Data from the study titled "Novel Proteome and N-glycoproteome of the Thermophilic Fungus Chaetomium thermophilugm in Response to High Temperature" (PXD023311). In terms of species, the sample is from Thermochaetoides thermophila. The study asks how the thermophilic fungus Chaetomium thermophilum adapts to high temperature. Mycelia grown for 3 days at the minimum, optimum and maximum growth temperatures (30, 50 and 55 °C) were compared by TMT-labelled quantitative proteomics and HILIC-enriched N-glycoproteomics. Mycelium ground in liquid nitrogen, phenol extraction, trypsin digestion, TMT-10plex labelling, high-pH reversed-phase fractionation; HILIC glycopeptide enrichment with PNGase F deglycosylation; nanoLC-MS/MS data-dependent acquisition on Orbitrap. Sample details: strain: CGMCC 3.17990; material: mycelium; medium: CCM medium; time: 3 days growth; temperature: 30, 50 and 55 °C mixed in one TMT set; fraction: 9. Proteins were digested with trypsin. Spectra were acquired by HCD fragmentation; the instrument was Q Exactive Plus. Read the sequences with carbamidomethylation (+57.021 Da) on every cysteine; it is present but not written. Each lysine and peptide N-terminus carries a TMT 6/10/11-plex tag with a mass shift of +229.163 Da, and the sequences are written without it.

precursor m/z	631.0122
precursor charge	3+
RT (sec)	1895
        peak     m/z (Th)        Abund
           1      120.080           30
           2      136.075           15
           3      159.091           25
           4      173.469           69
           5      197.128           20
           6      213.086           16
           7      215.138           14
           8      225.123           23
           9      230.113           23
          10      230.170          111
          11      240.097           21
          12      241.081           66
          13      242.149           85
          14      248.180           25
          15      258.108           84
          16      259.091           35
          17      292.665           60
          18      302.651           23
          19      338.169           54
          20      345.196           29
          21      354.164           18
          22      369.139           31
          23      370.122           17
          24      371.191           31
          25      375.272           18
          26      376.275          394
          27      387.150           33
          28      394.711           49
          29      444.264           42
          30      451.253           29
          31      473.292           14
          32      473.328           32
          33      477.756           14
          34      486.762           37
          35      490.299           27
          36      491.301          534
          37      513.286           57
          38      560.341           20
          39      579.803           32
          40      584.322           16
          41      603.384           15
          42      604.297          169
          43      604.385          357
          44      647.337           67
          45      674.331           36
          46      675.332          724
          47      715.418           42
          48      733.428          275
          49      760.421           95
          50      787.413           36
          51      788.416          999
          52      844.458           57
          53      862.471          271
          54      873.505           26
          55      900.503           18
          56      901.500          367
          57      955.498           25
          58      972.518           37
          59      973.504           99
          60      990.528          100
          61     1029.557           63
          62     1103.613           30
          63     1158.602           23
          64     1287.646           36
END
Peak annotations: y1 (376.28), y2 (491.30), y3 (604.39), y4 (733.43), y5 (862.47), y6 (990.53), y7 (1103.61), b1 (345.20), b2 (444.26), b3 (604.30), b4 (675.33), b5 (788.42), b6 (901.50), b7 (1029.56), b8 (1158.60), b9 (1287.65), y2-H2O (473.29), y4-H2O (715.42), y5-H2O (844.46), y6-H2O (972.52), y6-NH3 (973.50), y6-H2O(2+) (486.76), a4 (647.34), a5 (760.42), a6 (873.51), internal QE-CO (230.11), internal QE-H2O (240.10), internal EE-H2O (241.08), internal LQ (242.15), internal QE (258.11), internal EE (259.09), internal QEE-H2O (369.14), internal LQE (371.19), internal QEE (387.15), tag ion (230.17)
Potential peptides:
#1 DVCALLQEEIDK [99%]
Elemental formula: C76[13C]8H141N17[15N]2O27S | Precursor mass error: -1.4 ppm | Matched intensity: 87% | Neutral mass: 1890.015 Da | Residues the ladder does not order: none